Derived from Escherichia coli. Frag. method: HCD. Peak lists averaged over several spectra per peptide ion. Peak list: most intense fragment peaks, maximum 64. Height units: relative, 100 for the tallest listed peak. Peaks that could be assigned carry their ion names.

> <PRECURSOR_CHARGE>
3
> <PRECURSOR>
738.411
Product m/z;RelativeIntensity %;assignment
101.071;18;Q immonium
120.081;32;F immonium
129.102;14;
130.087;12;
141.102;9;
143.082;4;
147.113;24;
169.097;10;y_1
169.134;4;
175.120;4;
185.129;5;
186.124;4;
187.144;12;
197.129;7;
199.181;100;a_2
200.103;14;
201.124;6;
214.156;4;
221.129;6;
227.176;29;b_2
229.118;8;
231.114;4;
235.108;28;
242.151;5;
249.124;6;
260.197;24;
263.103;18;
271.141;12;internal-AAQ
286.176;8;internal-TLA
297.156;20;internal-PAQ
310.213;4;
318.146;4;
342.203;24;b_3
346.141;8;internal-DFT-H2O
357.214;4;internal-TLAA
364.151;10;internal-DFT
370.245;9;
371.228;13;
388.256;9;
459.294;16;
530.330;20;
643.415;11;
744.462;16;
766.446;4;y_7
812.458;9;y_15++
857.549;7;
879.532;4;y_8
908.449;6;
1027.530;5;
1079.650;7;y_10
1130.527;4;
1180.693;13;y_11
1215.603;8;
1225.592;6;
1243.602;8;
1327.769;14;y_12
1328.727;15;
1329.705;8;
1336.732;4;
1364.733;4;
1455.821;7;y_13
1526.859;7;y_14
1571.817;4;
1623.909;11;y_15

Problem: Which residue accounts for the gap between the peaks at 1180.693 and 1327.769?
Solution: The peaks are 147.076 apart, matching phenylalanine (F) with residue mass 147.068.

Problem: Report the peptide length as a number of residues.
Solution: 20 residues.

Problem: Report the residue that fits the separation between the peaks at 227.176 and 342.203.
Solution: Between the peaks lies a gap of 115.027, matching aspartate (D), for which the residue mass is 115.027.

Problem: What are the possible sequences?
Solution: LLDFTPAQFTSLLTLAAQLK with a sodium ion in place of a proton (+21.982 Da); the site is not settled
Assignment confidence: 99%

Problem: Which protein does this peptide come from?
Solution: Ornithine carbamoyltransferase subunit F (argF, P06960), residues 12 to 31.

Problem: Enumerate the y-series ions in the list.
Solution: y1, y7, y8, y10, y11, y12, y13, y14 and y15.

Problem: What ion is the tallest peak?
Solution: m/z 199.181 corresponds to a_2, i.e. the first 2 residues (LL), charge 1+, minus CO.